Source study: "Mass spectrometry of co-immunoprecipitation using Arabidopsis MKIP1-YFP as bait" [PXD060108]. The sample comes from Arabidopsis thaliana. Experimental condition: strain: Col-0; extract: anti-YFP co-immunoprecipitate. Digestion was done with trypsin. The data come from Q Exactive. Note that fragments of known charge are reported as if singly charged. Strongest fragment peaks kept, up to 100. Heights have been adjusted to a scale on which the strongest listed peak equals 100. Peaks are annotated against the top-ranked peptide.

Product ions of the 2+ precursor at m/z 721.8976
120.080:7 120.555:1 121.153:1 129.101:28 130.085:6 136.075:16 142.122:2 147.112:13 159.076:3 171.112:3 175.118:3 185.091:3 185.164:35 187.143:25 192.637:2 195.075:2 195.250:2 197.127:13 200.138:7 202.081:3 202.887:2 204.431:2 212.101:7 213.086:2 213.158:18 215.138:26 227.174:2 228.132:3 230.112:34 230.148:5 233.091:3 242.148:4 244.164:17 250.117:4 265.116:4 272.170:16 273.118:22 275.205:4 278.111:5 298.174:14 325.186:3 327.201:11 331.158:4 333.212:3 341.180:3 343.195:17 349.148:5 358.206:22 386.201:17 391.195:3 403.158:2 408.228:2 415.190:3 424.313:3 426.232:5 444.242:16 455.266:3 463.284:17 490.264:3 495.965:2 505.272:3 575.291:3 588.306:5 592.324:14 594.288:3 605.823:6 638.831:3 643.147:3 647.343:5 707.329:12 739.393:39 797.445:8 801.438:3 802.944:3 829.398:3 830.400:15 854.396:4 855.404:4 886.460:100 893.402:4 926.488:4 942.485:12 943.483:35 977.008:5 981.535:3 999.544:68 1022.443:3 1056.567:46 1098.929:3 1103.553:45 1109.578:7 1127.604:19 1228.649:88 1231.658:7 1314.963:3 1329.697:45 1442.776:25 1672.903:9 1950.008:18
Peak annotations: 147.112 [y1] | 275.205 [y2] | 463.284 [y4] | 592.324 [y5] | 739.393 [y6] | 886.460 [y7] | 999.544 [y8] | 1127.604 [y9] | 1228.649 [y10] | 1329.697 [y11] | 215.138 [b2] | 444.242 [b4] | 129.101 [y1-18] | 130.085 [y1-17] | 981.535 [y8-18] | 605.823 [y10-18^2+] | 197.127 [b2-18] | 298.174 [b3-18] | 426.232 [b4-18] | 187.143 [a2] | 1442.776 [parent] | 212.101 [int(TQ-18)] | 230.112 [int(TQ)] | 230.148 [int(TK)] | 242.148 [int(QL)] | 325.186 [int(TQL-18)] | 331.158 [int(TTQ)] | 343.195 [int(TQL)] | 408.228 [int(LFF)] | 490.264 [int(TQLF)] | 120.080 [immonium F]
Top candidate: ITTQLFFESTKK (high)
Calculated monoisotopic mass: 1441.7817 Da; Intensity explained: 55%; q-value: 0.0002; Protein match: Protein TIC 214 (TIC214, P56785); Residues: 1097-1108; Order not shown by the fragments: S9-T10